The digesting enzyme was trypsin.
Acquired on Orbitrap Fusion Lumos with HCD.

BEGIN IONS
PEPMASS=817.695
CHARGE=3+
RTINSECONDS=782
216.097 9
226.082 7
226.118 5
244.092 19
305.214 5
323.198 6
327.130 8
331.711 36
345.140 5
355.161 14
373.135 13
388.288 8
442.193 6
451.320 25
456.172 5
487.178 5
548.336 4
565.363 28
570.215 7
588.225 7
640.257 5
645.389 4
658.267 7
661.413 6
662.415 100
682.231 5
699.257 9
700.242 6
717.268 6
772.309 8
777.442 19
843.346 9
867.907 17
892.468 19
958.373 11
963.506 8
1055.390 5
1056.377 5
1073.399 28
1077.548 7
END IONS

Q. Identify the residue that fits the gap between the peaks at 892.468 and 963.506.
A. The gap equals 71.038 and corresponds to alanine (A), which has a residue mass of 71.037.

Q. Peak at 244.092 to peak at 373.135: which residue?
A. With a residue mass of 129.043, glutamate (E) matches the gap of 129.043.

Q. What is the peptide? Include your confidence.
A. NEENTEPGAESSENADDPNK(+304.21) (firm, 99%)

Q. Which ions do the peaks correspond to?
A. y(1) at 451.320, y(2) at 565.363, y(3) at 662.415, y(3)++ at 331.711, y(4) at 777.442, y(5) at 892.468, y(6) at 963.506, y(7) at 1077.548, y(14)++ at 867.907, b(2) at 244.092, b(3) at 373.135, b(4) at 487.178, b(5) at 588.225, b(6) at 717.268, y(2)-NH3 at 548.336, y(3)-NH3 at 645.389, y(3)-NH3++ at 323.198, b(2)-H2O at 226.082, b(5)-H2O at 570.215, b(6)-H2O at 699.257, b(6)-NH3 at 700.242, a(2) at 216.097, a(3) at 345.140, internal PGA at 226.118, internal DPN at 327.130, internal EPGA at 355.161, internal NTEP at 442.193, whole tag at 305.214

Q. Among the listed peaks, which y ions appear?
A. y1, y2, y3, y4, y5, y6, y7 and y14.

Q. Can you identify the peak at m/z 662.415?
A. m/z 662.415 is labelled y(3), which refers to the last 3 residues (PNK), charge 1+.

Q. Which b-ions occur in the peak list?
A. b2, b3, b4, b5 and b6.